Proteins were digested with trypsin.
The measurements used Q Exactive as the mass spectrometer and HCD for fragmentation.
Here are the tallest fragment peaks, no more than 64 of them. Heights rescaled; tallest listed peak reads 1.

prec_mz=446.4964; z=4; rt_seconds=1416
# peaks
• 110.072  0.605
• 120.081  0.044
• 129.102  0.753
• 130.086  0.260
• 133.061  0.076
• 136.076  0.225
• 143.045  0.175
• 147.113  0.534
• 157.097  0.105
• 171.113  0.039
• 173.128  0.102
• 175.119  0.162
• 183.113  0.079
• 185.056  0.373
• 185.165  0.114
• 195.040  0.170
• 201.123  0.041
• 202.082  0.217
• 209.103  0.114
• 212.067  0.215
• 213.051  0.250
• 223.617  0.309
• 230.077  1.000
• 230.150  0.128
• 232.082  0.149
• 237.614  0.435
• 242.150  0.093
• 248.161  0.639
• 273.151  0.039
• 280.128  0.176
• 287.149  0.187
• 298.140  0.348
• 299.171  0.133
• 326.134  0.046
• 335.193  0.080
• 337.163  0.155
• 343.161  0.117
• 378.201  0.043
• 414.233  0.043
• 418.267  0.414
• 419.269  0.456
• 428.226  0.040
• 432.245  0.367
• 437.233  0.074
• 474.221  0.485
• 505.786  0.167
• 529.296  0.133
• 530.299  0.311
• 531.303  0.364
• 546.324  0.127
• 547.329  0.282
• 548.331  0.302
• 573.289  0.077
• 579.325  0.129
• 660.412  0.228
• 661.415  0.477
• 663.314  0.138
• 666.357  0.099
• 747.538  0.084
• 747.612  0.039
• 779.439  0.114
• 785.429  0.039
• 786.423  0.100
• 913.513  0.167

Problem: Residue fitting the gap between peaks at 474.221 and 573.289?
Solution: The gap is 99.068, which matches valine (V), residue mass 99.068.

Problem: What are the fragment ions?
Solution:
| m/z | ion |
|---|---|
| 110.072 | imm H |
| 129.102 | y1-H2O |
| 130.086 | y1-NH3 |
| 147.113 | y1 |
| 209.103 | b2 |
| 230.150 | y2-H2O |
| 237.614 | b5 2+ |
| 248.161 | y2 |
| 287.149 | b6 2+ |
| 335.193 | y3 |
| 337.163 | b4 |
| 378.201 | b8-H2O 2+ |
| 414.233 | y4-H2O |
| 432.245 | y4 |
| 474.221 | b5 |
| 505.786 | y9 2+ |
| 573.289 | b6 |
| 579.325 | internal-PPLRD |
| 666.357 | internal-PLRDPS |
| 913.513 | y8 |

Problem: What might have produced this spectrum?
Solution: HAAGHVLSPPLRDPSTK (prob. 0.99)

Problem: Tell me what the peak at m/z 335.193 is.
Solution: That's y3 at m/z 335.193, in other words the last 3 residues (STK), charge 1+.